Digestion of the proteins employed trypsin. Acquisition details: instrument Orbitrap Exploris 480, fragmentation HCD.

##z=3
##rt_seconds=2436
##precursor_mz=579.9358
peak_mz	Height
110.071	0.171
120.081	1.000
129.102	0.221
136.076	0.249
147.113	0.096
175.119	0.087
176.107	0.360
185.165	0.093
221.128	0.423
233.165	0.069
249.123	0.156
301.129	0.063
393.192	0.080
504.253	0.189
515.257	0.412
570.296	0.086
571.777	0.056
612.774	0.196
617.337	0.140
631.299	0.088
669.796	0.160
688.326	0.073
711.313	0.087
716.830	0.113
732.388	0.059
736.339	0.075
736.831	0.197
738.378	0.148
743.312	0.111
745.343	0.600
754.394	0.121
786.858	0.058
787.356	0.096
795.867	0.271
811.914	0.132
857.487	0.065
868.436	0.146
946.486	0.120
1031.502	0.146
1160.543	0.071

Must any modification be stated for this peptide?
No.

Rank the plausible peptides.
FTGGNTEYNHLSNGAR
Match confidence: 0.99

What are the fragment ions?
110.071: immonium H | 120.081: immonium F | 136.076: immonium Y | 175.119: y1 | 221.128: a2 | 249.123: b2 | 504.253: y5 | 617.337: y6 | 631.299: y11^2 | 688.326: y12^2 | 716.830: y13^2 | 736.339: y14-18^2 | 736.831: y14-17^2 | 745.343: y14^2 | 754.394: y7 | 786.858: y15-18^2 | 787.356: y15-17^2 | 795.867: y15^2 | 868.436: y8 | 1031.502: y9 | 1160.543: y10

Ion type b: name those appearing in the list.
b2.

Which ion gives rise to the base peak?
The peak at m/z 120.081 belongs to immonium F, i.e. the immonium ion of phenylalanine.

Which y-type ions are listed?
y1, y5, y6, y7, y8, y9, y10, y11, y12, y13, y14 and y15.

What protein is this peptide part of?
Phosphodiesterase YaeI (BILFYP9_04746, A0A6N2XII0, Bacteroides intestinalis), residues 278 to 293 (shared; other genes: 6).